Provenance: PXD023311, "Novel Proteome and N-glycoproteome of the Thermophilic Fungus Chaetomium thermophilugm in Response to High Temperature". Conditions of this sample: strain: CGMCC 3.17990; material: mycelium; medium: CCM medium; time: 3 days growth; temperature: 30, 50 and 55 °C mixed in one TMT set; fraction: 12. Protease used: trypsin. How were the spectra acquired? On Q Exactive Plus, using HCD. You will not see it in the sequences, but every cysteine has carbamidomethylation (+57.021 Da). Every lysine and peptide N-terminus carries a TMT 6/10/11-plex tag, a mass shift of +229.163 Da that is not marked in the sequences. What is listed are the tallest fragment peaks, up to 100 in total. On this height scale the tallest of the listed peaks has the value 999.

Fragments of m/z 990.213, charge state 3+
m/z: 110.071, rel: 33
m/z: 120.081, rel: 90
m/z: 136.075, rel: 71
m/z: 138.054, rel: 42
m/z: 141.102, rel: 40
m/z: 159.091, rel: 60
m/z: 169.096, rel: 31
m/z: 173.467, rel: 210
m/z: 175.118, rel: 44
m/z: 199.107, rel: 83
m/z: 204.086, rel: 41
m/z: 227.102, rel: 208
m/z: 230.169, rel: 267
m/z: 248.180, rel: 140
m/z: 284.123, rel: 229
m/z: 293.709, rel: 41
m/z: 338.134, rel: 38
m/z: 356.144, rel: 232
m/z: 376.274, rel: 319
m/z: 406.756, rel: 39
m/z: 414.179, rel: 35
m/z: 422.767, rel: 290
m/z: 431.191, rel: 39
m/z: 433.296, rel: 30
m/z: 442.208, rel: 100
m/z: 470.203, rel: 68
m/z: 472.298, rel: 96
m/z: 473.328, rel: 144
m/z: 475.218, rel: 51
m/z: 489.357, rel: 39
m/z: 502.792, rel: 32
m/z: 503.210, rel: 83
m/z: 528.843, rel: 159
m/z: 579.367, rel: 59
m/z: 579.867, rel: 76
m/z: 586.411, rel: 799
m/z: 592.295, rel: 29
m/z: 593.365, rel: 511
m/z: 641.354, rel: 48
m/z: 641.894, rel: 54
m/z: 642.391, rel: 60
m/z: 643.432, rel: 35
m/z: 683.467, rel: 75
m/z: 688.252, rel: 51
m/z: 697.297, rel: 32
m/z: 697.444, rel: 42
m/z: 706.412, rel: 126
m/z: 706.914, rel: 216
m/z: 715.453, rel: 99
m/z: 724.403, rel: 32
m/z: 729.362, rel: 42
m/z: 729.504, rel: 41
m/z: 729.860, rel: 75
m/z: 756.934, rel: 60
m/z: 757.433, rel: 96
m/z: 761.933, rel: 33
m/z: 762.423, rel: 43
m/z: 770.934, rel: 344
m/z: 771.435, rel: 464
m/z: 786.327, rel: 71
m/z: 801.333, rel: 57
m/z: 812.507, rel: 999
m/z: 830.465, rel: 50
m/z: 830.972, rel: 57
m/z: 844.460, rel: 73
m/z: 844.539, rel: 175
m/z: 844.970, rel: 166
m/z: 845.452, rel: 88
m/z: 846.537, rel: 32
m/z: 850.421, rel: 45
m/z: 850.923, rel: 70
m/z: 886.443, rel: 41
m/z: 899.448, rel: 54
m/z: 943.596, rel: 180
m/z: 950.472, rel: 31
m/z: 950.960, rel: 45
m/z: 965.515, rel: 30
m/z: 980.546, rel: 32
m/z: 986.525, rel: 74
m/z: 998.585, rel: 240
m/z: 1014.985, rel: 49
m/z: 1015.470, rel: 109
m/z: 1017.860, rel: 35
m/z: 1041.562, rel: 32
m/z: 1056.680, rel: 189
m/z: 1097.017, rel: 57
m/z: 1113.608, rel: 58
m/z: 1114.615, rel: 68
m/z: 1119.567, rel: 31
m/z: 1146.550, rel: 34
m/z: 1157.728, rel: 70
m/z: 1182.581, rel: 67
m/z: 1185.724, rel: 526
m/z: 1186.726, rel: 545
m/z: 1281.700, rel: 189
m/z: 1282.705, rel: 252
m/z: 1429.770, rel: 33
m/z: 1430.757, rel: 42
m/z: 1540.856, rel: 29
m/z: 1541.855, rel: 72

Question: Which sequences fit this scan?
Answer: KAADVLEPEEFPADWPEPLK, probability 99%

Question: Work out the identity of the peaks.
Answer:
812.507  y5
586.411  y3
1186.726  b7 isotope
1185.724  b7
593.365  b7++
771.435  b10++ isotope
770.934  b10++
376.274  y1
422.767  b4++
230.169  cleaved tag
1282.705  y9 isotope
998.585  y6
356.144  EPE internal
284.123  PAD internal
706.914  b9++ isotope
227.102  EP internal
1281.700  y9
1056.680  b6
943.596  b5
528.843  b6++
706.412  b9++
715.453  y4
472.298  b5++
120.081  immonium F
199.107  EP-CO internal
503.210  PEEF internal
844.460  b11++
1157.728  a7
1114.615  y7 isotope
470.203  PADW internal
159.091  immonium W
642.391  b8++ isotope
1113.608  y7
641.894  b8++
641.354  y9++
762.423  b10-NH3++
697.444  y4-H2O
293.709  y3++
729.504  b3
141.102  PA-CO internal
431.191  FPAD internal
489.357  y2
406.756  y5++
338.134  EPE-H2O internal
761.933  b10-H2O++
169.096  PA internal
1540.856  b10

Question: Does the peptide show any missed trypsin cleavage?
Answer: 1, on the C-terminal side of K1.

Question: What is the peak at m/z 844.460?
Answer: At m/z 844.460: b11++, corresponding to the first 11 residues (KAADVLEPEEF), charge 2+.

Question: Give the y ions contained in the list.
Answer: y1, y2, y3, y4, y5, y6, y7 and y9.